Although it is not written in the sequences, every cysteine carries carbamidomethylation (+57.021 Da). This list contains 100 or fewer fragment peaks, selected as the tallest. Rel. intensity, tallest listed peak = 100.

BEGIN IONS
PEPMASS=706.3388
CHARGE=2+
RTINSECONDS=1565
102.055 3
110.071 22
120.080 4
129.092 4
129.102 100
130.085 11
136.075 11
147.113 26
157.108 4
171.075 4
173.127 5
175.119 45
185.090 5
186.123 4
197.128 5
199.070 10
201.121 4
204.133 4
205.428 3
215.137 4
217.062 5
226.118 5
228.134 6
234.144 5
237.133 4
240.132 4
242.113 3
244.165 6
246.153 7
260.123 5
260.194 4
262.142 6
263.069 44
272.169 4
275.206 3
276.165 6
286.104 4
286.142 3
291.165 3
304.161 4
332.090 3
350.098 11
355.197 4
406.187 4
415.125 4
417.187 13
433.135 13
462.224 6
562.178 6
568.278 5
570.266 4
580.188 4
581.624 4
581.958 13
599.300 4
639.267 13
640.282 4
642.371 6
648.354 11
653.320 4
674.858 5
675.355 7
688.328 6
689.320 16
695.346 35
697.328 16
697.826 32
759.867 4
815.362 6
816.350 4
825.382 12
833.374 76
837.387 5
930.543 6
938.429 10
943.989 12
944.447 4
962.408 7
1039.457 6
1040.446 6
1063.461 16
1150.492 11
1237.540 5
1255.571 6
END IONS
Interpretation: RGPAGEEQPWER (confidence 0.99)
Mods: none
Molecular formula: C60H90N20O20
Backbone bonds with an ion: 6 of 11
Organism: Nasonia vitripennis
Measured neutral mass: 1410.663 Da
What each peak is: 102.06 is imm. E, 157.11 is y1-H2O, 175.12 is y1, 304.16 is y2, 568.28 is b6, 570.27 is y4-NH3, 697.33 is b7, 697.83 is precursor-NH3²⁺, 825.38 is b8, 1237.54 is b11, 1255.57 is y11

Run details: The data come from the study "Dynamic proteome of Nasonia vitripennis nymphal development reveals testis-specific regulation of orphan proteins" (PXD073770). Sample origin: Nasonia vitripennis. Digest: trypsin. Which instrument? Q Exactive HF.